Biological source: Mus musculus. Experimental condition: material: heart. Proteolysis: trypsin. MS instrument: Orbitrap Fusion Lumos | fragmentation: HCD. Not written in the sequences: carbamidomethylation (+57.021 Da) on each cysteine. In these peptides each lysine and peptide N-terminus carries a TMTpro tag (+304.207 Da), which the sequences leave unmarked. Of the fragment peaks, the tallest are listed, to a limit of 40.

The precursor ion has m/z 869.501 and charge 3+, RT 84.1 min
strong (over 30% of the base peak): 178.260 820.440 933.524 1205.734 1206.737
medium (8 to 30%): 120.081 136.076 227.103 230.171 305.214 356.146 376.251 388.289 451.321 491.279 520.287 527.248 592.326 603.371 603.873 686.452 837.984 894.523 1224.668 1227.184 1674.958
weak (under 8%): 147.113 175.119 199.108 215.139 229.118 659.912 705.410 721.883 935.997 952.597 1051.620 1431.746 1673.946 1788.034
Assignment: ADTLDLPEELPGVKPFTR
Confidence in the match: 0.90
Modifications: only the fixed ones
Monoisotopic mass: 2605.4612 Da
Intensity explained: 53%
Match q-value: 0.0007
Interpreted peaks:
mz,ion
120.081,imm F
175.119,y1
305.214,whole tag
356.146,int PEE
376.251,b1
491.279,b2
520.287,y4
592.326,b3
603.371,y8(2+)
603.873,y8(2+) M+1
659.912,y9(2+)
686.452,int PGVK
705.410,b4
820.440,b5
933.524,b6
952.597,y5
1205.734,y8
1206.737,y8 M+1
1673.946,y12